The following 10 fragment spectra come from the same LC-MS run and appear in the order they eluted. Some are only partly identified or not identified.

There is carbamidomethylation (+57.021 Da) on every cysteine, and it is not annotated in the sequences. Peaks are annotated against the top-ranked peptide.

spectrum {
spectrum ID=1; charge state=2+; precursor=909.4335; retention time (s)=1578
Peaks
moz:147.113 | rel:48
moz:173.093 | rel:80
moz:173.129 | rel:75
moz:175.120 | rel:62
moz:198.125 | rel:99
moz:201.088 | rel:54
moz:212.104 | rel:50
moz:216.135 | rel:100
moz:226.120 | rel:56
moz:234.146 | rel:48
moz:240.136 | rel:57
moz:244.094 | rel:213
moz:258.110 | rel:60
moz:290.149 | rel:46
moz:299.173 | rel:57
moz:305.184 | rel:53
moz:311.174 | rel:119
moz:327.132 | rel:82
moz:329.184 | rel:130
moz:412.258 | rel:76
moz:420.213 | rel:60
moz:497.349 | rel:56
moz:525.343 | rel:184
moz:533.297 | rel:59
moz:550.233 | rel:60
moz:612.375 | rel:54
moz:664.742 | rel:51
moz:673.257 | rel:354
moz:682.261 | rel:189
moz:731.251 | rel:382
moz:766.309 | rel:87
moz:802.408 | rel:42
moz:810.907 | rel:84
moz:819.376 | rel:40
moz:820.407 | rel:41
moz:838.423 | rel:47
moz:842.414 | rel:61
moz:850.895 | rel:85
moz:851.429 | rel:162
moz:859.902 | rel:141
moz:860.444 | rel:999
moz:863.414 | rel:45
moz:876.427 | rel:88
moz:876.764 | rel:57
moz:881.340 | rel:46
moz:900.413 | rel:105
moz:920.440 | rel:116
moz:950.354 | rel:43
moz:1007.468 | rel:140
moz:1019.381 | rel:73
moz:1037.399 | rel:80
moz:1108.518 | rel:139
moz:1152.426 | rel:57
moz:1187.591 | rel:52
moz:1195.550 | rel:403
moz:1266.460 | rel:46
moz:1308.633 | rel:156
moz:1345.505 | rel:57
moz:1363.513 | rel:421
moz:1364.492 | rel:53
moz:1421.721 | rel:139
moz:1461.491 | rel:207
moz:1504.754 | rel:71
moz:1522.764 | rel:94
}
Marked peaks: y1 +K = 147.113 | y2 +S = 234.146 | y3 +A = 305.184 | y4 +D = 420.213 | y5 +I = 533.297 | y9 = 863.414 | y10 +G = 920.440 | y11 +S = 1007.468 | y12 +T = 1108.518 | y13 +S = 1195.550 | y14 +L = 1308.633 | y15 +L = 1421.721 | y16 +T = 1522.764 | y2-H2O = 216.135 | y16-H2O = 1504.754 | b2-H3PO4 = 198.125 | b3-H3PO4 = 299.173 | b4-H3PO4 = 412.258 | b5-H3PO4 = 525.343 | b6-H3PO4 = 612.375 | b13-H3PO4 = 1187.591 | precursor-H3PO4^2 = 860.444
Ranking:
#1 S[Phospho]KTLLSTSGGSADIDASK [0.98]
Backbone bonds with an ion: 13 of 17 | From protein: Volume-regulated anion channel subunit LRRC8B (Lrrc8b, Q5DU41) | Residues: 186-203

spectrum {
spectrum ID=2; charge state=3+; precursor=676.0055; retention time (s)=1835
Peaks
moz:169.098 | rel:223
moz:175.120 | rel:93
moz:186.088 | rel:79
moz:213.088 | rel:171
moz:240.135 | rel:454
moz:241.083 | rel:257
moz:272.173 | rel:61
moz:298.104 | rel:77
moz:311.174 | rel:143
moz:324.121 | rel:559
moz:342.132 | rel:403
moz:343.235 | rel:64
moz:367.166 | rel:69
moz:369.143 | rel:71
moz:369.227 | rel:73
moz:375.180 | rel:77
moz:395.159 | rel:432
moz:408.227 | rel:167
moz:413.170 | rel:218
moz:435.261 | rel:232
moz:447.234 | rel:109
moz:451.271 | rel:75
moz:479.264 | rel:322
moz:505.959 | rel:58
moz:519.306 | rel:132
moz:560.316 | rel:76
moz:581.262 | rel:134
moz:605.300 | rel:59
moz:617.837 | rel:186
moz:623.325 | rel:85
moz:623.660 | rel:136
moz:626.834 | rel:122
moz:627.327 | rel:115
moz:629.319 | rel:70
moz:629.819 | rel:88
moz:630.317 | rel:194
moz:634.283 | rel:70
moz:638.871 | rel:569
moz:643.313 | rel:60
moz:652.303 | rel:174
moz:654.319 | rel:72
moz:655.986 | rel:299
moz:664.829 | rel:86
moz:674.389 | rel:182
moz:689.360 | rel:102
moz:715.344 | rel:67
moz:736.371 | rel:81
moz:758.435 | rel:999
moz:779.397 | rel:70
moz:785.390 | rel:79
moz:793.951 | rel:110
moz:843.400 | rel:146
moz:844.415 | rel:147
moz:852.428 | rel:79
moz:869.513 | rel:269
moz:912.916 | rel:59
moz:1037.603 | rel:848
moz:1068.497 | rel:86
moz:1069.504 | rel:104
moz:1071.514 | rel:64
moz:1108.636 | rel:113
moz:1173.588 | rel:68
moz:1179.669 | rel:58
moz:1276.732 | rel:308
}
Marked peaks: y3 +PVK = 343.235 | y8 = 869.513 | y8^2 = 435.261 | y10 +PA = 1037.603 | y10^2 = 519.306 | y11 +A = 1108.636 | y12 +A = 1179.669 | y13 +P = 1276.732 | y13^2 = 638.871 | y14^2 +A = 674.389 | y16^2 +PA = 758.435 | y17^2 +A = 793.951 | b2-H3PO4 = 241.083 | b3-H3PO4 = 342.132 | b4-H3PO4 = 413.170 | b6-H3PO4 = 581.262 | b7-H3PO4 = 652.303 | AP internal = 169.098 | APA internal = 240.135 | APAA internal = 311.174 | PAAPA internal = 408.227 | PAAPAA internal = 479.264
Ranking:
#1 [Acetyl]-S[Phospho]ETAPAAPAAPAPAEKTPVK [0.90]
#2 [Acetyl]-SET[Phospho]APAAPAAPAPAEKTPVK [0.10]
Backbone bonds with an ion: 9 of 19 | From protein: Histone H1.4 (H1-4, P43274) | Residues: 2-21
Looks chimeric with: RIEGSGDQIDTYELSGGAR (3+), giving y1 = 175.120 | y5 = 447.234 | y6 = 560.316 | y7 = 689.360 | b7 = 715.344 | b8 = 843.400 | y8 = 852.428 | y10 = 1068.497 | b10 = 1071.514

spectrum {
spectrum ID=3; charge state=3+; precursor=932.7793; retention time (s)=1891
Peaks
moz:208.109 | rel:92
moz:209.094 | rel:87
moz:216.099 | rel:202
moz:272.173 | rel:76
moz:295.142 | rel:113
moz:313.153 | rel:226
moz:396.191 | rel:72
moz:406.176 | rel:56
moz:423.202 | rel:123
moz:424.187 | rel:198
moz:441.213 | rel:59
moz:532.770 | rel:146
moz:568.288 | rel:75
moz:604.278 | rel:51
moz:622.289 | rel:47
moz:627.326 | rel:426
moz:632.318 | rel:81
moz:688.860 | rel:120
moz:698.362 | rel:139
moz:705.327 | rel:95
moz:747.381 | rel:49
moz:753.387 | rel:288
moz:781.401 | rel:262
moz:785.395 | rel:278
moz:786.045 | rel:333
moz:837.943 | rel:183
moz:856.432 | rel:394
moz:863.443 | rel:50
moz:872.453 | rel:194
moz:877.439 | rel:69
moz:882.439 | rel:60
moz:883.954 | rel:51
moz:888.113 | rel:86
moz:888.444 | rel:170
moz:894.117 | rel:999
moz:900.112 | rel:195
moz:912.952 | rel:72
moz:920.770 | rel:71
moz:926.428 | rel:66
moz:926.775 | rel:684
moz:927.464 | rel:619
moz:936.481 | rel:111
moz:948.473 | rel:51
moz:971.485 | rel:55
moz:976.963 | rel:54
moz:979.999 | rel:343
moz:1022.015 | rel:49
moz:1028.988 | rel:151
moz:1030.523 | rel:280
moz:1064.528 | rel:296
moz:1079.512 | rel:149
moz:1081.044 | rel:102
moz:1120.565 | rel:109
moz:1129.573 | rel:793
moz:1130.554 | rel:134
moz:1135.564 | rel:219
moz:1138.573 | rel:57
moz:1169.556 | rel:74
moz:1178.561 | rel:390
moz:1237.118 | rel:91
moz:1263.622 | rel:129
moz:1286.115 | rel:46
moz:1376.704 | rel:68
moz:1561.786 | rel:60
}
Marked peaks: y2 +PR = 272.173 | y6 = 627.326 | y7 +A = 698.362 | y8 +S = 785.395 | y9 +A = 856.432 | y10 +A = 927.464 | y11 +H = 1064.528 | y11^2 = 532.770 | y12 +A = 1135.564 | y12^2 = 568.288 | y13 +Q = 1263.622 | y13^2 = 632.318 | y14 +L = 1376.704 | y14^2 = 688.860 | y16 +GQ = 1561.786 | y16^2 = 781.401 | y17^2 +L = 837.943 | y20^2 +SQS[Phospho] = 1028.988 | y21^2 +T = 1079.512 | y23^2 +PT = 1178.561 | y25^2 +SQ = 1286.115 | b3 +QPS = 313.153 | b4 +Q = 441.213 | y18-H3PO4^2 = 872.453 | y19-H3PO4^2 = 936.481 | y19-NH3^2 = 976.963 | y20-H3PO4^2 = 979.999 | y21-H3PO4^2 = 1030.523 | y22-H3PO4^2 = 1081.044 | y23-H3PO4^2 = 1129.573 | y23-H2O^2 = 1169.556 | y25-H3PO4^2 = 1237.118 | b2-H2O = 208.109 | b2-NH3 = 209.094 | b3-H2O = 295.142 | b4-H2O = 423.202 | b4-NH3 = 424.187 | b6-NH3 = 622.289 | b17-H2O^2 = 926.428 | precursor-H3PO4^3 = 900.112 | precursor-H2O^3 = 926.775 | SQ internal = 216.099
Ranking:
#1 QPSQPTTSQS[Phospho]LGQLQAHAASAPGSNPR [0.98]
Backbone bonds with an ion: 17 of 26

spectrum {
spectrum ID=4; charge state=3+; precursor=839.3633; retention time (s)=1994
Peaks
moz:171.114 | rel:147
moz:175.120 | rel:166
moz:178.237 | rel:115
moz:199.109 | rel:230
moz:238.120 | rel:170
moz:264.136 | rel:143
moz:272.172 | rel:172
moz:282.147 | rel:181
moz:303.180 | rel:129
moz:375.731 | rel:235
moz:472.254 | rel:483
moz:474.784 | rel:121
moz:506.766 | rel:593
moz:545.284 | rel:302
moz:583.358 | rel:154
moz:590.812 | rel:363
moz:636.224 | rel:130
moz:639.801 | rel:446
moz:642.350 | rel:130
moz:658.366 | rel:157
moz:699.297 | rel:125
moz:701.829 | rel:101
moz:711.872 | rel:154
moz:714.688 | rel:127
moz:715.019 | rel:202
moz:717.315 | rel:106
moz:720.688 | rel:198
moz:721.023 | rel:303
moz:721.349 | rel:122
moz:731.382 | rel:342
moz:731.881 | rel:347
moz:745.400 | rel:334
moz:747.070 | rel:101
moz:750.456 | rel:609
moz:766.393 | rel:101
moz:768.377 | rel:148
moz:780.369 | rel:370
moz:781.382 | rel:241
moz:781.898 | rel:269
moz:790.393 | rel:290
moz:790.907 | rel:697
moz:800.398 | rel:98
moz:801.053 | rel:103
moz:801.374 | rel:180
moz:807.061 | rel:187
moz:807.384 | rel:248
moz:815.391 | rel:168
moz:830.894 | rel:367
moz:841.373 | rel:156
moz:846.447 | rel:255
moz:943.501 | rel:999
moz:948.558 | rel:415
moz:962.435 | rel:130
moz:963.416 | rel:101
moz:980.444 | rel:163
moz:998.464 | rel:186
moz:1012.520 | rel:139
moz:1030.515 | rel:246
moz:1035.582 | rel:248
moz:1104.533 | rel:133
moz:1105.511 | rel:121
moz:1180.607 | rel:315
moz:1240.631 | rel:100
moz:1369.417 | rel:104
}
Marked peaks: y1 +R = 175.120 | y3 +GA = 303.180 | y5 +NQ = 545.284 | y6 +L = 658.366 | y7 +S = 745.400 | y8 +T = 846.447 | y9 +P = 943.501 | y9^2 = 472.254 | y12^2 +PAS[Phospho] = 639.801 | y15^2 +PPS = 780.369 | y10-H3PO4 = 1012.520 | y10-H3PO4^2 = 506.766 | y12-H3PO4 = 1180.607 | y12-H3PO4^2 = 590.812 | y15-H3PO4^2 = 731.382 | PPS-H2O internal = 264.136 | PPS internal = 282.147 | y15-H3PO4^2 isotope = 731.881
Ranking:
#1 AAPTTSSSSS[Phospho]PPSPAS[Phospho]PTSLNQGAR [0.25]
#2 AAPTTS[Phospho]SSSSPPSPAS[Phospho]PTSLNQGAR [0.20]
#3 AAPTTSS[Phospho]SSSPPSPAS[Phospho]PTSLNQGAR [0.15]
#4 AAPTTSSS[Phospho]SSPPSPAS[Phospho]PTSLNQGAR [0.10]

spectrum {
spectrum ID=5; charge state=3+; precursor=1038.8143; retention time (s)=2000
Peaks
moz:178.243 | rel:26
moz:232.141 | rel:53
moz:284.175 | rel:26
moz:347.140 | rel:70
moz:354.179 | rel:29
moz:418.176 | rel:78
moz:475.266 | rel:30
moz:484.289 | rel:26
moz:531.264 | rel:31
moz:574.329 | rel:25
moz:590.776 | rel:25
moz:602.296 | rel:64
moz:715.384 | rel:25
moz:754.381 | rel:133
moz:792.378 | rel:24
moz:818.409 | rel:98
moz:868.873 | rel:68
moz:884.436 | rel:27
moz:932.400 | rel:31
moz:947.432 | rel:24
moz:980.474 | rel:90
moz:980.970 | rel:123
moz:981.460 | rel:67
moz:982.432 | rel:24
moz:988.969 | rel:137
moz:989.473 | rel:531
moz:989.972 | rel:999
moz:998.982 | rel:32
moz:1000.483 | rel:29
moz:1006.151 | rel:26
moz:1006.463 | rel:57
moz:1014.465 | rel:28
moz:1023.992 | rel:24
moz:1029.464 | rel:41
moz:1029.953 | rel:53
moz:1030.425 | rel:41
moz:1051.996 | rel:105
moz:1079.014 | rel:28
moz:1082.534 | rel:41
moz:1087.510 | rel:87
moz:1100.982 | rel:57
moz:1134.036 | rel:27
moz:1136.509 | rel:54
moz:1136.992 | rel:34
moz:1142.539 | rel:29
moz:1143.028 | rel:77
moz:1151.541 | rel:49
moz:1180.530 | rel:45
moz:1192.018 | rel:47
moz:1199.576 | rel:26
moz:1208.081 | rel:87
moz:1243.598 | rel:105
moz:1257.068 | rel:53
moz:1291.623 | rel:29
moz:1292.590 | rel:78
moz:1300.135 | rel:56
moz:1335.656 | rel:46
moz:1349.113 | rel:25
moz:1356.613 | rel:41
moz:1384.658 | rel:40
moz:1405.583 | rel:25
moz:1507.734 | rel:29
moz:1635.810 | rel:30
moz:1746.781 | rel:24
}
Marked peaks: y2 +HK = 284.175 | y4 +SL = 484.289 | y8 = 884.436 | y14 = 1507.734 | y14^2 = 754.381 | y16 +GA = 1635.810 | y16^2 = 818.409 | y19^2 +PED = 988.969 | y21^2 +GS[Phospho] = 1100.982 | y22^2 +A = 1136.509 | y24^2 +LQ = 1257.068 | y25^2 +A = 1292.590 | y26^2 +L = 1349.113 | y27^2 +A = 1384.658 | b3 +M[Oxidation]AQ = 347.140 | b4 +A = 418.176 | b5 +L = 531.264 | b6 +A = 602.296 | b7 +L = 715.384 | y21-H3PO4^2 = 1051.996 | y22-H3PO4^2 = 1087.510 | y23-H3PO4^2 = 1151.541 | y23-NH3^2 = 1192.018 | y24-H3PO4^2 = 1208.081 | y25-H3PO4^2 = 1243.598 | y26-H3PO4^2 = 1300.135 | y27-H3PO4^2 = 1335.656 | b4-CH4SO = 354.179 | precursor-H3PO4^3 = 1006.151
Ranking:
#1 M[Oxidation]AQALALQAGS[Phospho]PEDGAPPRGSESTPDSLHK [0.90]
Backbone bonds with an ion: 13 of 29 | From protein: Liprin-alpha-3 (Ppfia3, P60469) | Residues: 727-756

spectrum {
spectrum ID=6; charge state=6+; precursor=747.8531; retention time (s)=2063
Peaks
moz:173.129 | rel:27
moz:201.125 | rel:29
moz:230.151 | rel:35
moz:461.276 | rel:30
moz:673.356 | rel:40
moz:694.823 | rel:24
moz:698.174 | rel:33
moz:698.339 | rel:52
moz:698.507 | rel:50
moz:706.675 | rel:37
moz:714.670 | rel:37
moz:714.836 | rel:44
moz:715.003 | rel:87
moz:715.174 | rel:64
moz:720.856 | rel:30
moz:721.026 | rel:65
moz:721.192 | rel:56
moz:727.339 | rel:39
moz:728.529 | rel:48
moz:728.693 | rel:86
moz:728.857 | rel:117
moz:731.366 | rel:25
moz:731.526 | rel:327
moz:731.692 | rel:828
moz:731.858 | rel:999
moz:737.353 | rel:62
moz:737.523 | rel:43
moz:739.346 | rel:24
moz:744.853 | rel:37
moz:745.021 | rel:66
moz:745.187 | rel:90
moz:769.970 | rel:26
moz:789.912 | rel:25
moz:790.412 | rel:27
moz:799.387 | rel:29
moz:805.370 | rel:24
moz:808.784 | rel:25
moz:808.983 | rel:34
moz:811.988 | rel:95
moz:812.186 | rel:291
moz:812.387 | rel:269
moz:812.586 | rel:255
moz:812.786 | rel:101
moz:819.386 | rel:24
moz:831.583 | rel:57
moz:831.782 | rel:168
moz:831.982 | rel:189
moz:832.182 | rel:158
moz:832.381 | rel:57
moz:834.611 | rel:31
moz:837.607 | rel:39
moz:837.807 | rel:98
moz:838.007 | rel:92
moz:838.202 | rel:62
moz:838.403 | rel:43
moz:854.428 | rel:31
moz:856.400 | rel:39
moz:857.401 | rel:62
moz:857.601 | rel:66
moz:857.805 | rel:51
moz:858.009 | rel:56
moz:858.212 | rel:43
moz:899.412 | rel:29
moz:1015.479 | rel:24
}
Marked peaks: y4 = 461.276 | y6 +PD = 673.356 | y14^2 = 789.912 | y15^2 +E = 854.428 | y19^3 = 706.675 | b2 +VT = 201.125 | a2 = 173.129 | precursor-H3PO4^6 = 731.526 | precursor-H2O^6 = 744.853 | precursor-NH3^6 = 745.021 | precursor-H3PO4^6 isotope = 731.692 | precursor-H3PO4^6 2nd isotope = 731.858 | precursor-NH3^6 isotope = 745.187 | y14^2 isotope = 790.412
Ranking:
#1 VTKPDLVHQEAVDKEES[Phospho]YESSGEHESLTM[Oxidation]ESLKPDEGKK [0.15]
#2 VTKPDLVHQEAVDKEESYES[Phospho]SGEHESLTM[Oxidation]ESLKPDEGKK [0.15]
#3 VTKPDLVHQEAVDKEESYESS[Phospho]GEHESLTM[Oxidation]ESLKPDEGKK [0.10]
#4 VTKPDLVHQEAVDKEESY[Phospho]ESSGEHESLTM[Oxidation]ESLKPDEGKK [0.10]

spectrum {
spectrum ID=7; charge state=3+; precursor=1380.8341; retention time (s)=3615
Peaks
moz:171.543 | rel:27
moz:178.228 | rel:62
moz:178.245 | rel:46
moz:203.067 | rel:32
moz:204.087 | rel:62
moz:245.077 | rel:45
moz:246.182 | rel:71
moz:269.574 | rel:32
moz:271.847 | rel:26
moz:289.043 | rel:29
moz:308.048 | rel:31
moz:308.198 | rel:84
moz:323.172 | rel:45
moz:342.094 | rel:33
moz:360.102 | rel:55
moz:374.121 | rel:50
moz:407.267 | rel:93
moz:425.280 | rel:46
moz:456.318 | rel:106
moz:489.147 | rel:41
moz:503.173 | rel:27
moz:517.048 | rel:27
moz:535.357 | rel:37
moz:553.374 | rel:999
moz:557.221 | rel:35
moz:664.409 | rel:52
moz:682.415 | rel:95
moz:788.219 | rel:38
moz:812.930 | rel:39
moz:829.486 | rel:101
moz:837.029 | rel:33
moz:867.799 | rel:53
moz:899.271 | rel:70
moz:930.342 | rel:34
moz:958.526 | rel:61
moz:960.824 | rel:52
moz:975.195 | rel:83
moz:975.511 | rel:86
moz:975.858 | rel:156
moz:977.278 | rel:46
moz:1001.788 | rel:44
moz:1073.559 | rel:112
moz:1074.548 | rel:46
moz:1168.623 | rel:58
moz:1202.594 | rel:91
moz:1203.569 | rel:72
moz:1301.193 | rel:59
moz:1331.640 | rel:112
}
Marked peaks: y2 +VK = 246.182 | y4 +PI = 456.318 | y5 +P = 553.374 | y6 +E = 682.415 | y7 +F = 829.486 | y8 +E = 958.526 | y9 +D = 1073.559 | y10 +E = 1202.594 | y11 +E = 1331.640 | b7 = 899.271 | y6-H2O = 664.409 | b5-H3PO4 = 557.221 | b8-H3PO4 = 930.342 | DS internal = 203.067 | ED internal = 245.077 | PPI internal = 308.198 | DED-H2O internal = 342.094 | DED internal = 360.102 | EDE internal = 374.121 | PPIV internal = 407.267 | DEDE internal = 489.147
Ranking:
#1 KEDS[Phospho]DEDEDEEDEDDSDEDEDDEEEDEFEPPIVK [0.85]
Backbone bonds with an ion: 10 of 33 | From protein: Nucleolin (Ncl, P09405) | Residues: 142-175

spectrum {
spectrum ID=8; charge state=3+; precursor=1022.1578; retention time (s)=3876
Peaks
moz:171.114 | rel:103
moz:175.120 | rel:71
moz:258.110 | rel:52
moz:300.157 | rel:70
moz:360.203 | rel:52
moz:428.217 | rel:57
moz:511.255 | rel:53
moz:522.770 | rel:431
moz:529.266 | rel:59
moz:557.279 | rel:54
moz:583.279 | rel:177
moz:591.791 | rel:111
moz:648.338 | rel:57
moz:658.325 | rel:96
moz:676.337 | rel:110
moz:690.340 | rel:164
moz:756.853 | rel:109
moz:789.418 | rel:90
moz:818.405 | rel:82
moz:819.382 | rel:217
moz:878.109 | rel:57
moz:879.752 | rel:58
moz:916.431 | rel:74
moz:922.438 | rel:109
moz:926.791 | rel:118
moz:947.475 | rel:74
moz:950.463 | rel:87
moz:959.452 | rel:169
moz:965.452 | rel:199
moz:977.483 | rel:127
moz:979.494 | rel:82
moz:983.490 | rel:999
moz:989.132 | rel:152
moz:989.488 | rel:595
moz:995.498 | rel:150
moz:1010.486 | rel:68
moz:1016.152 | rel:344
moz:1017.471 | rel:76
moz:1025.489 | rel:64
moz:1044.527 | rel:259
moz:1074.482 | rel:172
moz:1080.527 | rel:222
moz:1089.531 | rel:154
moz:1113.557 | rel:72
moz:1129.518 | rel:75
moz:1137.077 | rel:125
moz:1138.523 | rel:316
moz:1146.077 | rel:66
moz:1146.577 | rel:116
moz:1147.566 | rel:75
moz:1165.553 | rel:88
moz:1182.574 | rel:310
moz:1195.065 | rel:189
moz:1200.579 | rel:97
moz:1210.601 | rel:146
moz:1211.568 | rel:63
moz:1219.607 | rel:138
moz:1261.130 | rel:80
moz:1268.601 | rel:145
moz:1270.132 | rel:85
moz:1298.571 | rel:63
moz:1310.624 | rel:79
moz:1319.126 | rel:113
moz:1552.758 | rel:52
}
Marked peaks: y1 +R = 175.120 | y3 +GQ = 360.203 | y6 +CGL = 690.340 | y7 +E = 819.382 | y8 +K = 947.475 | y9 +P = 1044.527 | y9^2 = 522.770 | y11 +SS[Phospho] = 1298.571 | y13^2 +TL = 756.853 | y16^2 +YLE = 959.452 | y18^2 +DD = 1074.482 | y19^2 +K = 1138.523 | y20^2 +I = 1195.065 | y21^2 +F = 1268.601 | y22^2 +T = 1319.126 | y23^3 +Q = 922.438 | y24^3 +E = 965.452 | y25^3 +A = 989.132 | b2 +VA = 171.114 | b3 +E = 300.157 | b4 +Q = 428.217 | b5 +T = 529.266 | b6 +F = 676.337 | b7 +I = 789.418 | b10 +KDD = 1147.566 | b11 +Y = 1310.624 | b13 +LE = 1552.758 | y10-H3PO4 = 1113.557 | y10-H3PO4^2 = 557.279 | y11-H3PO4 = 1200.579 | y18-H3PO4^2 = 1025.489 | y19-H3PO4^2 = 1089.531 | y19-H2O^2 = 1129.518 | y20-H3PO4^2 = 1146.077 | y21-H3PO4^2 = 1219.607 | y22-H3PO4^2 = 1270.132 | b5-H2O = 511.255 | b6-H2O = 658.325 | b14-H2O^2 = 818.405 | a6 = 648.338 | precursor-H3PO4^3 = 989.488 | precursor-H2O^3 = 1016.152 | EQ internal = 258.110 | y20-H3PO4^2 isotope = 1146.577
Ranking:
#1 VAEQTFIKDDYLETLSS[Phospho]PKECGLGQR [0.98]
Backbone bonds with an ion: 18 of 25 | From protein: SH3-containing GRB2-like protein 3-interacting protein 1 (Sgip1, Q8VD37) | Residues: 382-407

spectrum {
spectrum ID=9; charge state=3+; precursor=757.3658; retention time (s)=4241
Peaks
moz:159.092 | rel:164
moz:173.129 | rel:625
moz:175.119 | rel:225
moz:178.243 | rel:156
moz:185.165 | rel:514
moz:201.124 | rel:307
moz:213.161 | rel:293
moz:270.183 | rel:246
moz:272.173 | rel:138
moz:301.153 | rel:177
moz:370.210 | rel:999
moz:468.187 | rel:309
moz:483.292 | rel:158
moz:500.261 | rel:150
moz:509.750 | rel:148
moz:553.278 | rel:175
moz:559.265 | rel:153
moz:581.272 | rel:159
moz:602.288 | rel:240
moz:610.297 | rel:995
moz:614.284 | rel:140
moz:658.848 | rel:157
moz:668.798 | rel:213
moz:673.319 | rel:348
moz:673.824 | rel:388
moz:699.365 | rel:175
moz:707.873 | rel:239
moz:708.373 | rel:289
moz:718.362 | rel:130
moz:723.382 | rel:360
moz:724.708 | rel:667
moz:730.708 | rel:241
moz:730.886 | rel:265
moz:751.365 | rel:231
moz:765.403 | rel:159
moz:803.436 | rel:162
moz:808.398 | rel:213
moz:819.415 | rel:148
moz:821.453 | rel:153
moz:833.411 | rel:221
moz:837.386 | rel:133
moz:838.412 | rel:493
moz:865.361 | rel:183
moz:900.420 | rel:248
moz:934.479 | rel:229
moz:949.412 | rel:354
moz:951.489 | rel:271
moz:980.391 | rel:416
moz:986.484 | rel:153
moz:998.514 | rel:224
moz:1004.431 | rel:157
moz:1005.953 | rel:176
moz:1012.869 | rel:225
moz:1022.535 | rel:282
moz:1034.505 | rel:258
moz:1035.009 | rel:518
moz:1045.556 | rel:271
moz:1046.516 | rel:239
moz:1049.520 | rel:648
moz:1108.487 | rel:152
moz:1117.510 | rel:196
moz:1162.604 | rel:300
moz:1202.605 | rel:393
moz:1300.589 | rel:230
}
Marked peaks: y7 = 803.436 | y8 +M = 934.479 | y9 +D = 1049.520 | y10 +I = 1162.604 | b7 = 865.361 | b8 +D = 980.391 | b9 +K = 1108.487 | b11^2 +ID = 668.798 | b16^2 = 949.412 | b17^2 +I = 1005.953 | b10-H2O^2 = 602.288 | b16-H3PO4^2 = 900.420 | precursor-H3PO4^3 = 724.708 | precursor-H2O^3 = 751.365
Ranking:
#1 ARS[Phospho]NENLDKIDMSLDDIIK [0.90]
Backbone bonds with an ion: 8 of 18 | From protein: UAP56-interacting factor (Fyttd1, Q91Z49) | Residues: 21-39

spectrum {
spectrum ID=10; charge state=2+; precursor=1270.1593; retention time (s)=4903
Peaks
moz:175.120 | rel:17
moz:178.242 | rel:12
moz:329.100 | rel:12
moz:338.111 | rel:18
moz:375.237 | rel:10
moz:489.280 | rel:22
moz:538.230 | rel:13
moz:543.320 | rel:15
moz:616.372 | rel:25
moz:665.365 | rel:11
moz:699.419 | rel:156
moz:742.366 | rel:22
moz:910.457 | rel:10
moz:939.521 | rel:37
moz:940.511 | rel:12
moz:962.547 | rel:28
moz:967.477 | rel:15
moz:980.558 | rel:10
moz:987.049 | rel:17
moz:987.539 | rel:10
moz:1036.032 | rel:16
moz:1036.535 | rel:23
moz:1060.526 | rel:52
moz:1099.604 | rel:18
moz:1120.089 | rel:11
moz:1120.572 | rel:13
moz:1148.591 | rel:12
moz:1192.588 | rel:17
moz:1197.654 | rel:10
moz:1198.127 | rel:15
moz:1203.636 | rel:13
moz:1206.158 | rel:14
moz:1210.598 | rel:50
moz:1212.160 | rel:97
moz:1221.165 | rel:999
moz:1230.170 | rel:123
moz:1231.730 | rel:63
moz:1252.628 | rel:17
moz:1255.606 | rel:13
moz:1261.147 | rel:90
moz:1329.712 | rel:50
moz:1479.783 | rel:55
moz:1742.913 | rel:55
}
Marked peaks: y1 +R = 175.120 | y3 +LS = 375.237 | y4 +N = 489.280 | y6 +PI = 699.419 | y9 +PPS[Phospho] = 1060.526 | y11 +LR = 1329.712 | y18^2 = 1036.032 | y20^2 +PA = 1120.089 | y21^2 +G = 1148.591 | y22^2 +V = 1198.127 | b13 = 1210.598 | b15 +LR = 1479.783 | y9-H3PO4 = 962.547 | y11-H3PO4 = 1231.730 | y18-H3PO4^2 = 987.049 | y21-H3PO4^2 = 1099.604 | b13-H2O = 1192.588 | b18-H3PO4 = 1742.913 | precursor-H3PO4^2 = 1221.165 | precursor-H2O^2 = 1261.147 | y18^2 isotope = 1036.535
Ranking:
#1 GSVGPAPSLSELDLRPPS[Phospho]PINLSR [0.90]
Backbone bonds with an ion: 10 of 23 | From protein: Proline-rich transmembrane protein 3 (Prrt3, Q6PE13) | Residues: 782-805

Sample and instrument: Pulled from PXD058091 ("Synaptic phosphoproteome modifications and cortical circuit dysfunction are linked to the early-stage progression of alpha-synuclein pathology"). The biological material was derived from Mus musculus. The sample: strain: C57; material: sensorimotor cortex homogenate; treatment: alpha-synuclein preformed fibrils; time: 3 months post-injection; extract: phosphopeptide enrichment (PolyMAC). Digest: trypsin. Instrument: Orbitrap Fusion Lumos, HCD.